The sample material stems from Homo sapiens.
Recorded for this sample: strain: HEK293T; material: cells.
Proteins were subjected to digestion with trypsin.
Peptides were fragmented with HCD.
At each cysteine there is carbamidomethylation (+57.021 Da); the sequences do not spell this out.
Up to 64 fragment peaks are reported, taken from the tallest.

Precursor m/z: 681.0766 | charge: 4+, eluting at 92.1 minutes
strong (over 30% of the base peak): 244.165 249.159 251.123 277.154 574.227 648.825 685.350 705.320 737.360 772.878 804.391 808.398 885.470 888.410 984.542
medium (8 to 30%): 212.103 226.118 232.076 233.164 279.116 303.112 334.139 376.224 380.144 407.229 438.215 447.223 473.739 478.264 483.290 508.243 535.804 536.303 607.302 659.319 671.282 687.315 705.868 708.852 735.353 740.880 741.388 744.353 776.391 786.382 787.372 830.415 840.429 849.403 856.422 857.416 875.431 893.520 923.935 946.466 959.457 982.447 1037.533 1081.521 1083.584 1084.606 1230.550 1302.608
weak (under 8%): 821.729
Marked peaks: 244.165 (y(2) +PK) | 407.229 (y(3) +Y) | 478.264 (y(4) +A) | 607.302 (y(5) +E) | 1037.533 (y(9)) | 708.852 (y(13)²⁺) | 737.360 (y(14)²⁺ +G) | 772.878 (y(15)²⁺ +A) | 808.398 (y(16)²⁺ +A) | 888.410 (y(17)²⁺ +C) | 923.935 (y(18)²⁺ +A) | 959.457 (y(19)²⁺ +A) | 705.320 (b(7)) | 804.391 (b(8) +V) | 875.431 (b(9) +A) | 946.466 (b(10) +A) | 740.880 (y(15)-CH4SO²⁺) | 574.227 (b(6)-H2O) | 687.315 (b(7)-H2O) | 786.382 (b(8)-H2O) | 787.372 (b(8)-NH3) | 857.416 (b(9)-H2O) | 1230.550 (b(13)-H2O) | 776.391 (a(8)) | 232.076 (int. AC) | 303.112 (int. AAC) | 741.388 (y(15)-CH4SO²⁺+i)
Candidate sequences:
1. EGGQYGLVAACAAGGQGHAM(+15.99)IVEAYPK | 99%
Calculated monoisotopic mass: 2720.2687 Da
Matched intensity: 52%
Protein: Trifunctional enzyme subunit beta, mitochondrial (HADHB, P55084)
Position in protein: 448-474
Protein's organism: Homo sapiens
Order taken from the database: E1-L7, G15-H18, A19-V22, P26-K27